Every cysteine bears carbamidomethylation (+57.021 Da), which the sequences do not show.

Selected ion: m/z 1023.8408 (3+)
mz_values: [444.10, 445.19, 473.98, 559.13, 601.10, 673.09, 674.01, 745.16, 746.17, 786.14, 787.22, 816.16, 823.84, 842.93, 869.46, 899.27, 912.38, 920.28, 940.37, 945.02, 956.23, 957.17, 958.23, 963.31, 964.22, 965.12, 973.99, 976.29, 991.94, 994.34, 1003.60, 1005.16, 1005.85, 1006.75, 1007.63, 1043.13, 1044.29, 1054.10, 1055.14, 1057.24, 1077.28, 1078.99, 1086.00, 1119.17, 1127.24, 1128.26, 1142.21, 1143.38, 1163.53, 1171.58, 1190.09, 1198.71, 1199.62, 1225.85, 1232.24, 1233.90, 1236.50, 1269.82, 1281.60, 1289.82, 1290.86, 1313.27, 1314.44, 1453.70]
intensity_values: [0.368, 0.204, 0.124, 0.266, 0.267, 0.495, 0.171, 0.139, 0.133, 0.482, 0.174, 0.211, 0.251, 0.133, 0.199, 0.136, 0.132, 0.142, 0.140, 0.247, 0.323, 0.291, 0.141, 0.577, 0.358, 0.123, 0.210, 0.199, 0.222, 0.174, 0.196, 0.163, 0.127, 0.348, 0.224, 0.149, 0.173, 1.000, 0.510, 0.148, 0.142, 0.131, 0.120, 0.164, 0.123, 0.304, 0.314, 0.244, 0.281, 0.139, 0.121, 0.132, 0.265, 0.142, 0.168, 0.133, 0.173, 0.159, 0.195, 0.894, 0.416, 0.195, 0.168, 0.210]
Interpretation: TAFTAPGVAFPGNPFDFSAMSGLLNDPSIK
Est. probability: 90%
Modified residues: none | Monoisotopic mass: 3068.4954 Da | Neutral mass: 3068.501 Da | Order not shown by the fragments: T1-A5, P6-V8, P11-F17, S18-S21, P27-K30
Matched peaks: 444.10 y4, 473.98 b5-18, 559.13 y5, 673.09 y6, 674.01 y6 isotope, 745.16 b8, 786.14 y7, 787.22 y7 isotope, 816.16 b9, 869.46 b17^2, 899.27 y8, 956.23 y9, 963.31 b10, 964.22 b10 isotope, 1054.10 y20^2, 1057.24 b21^2, 1086.00 b22^2, 1127.24 y21^2, 1142.21 b23^2, 1190.09 b24-18^2, 1198.71 b24^2, 1289.82 y25^2, 1313.27 b26^2

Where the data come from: Proteins were digested with trypsin. The technique used to fragment the peptides was CID. Fragment tolerance: 0.5 m/z.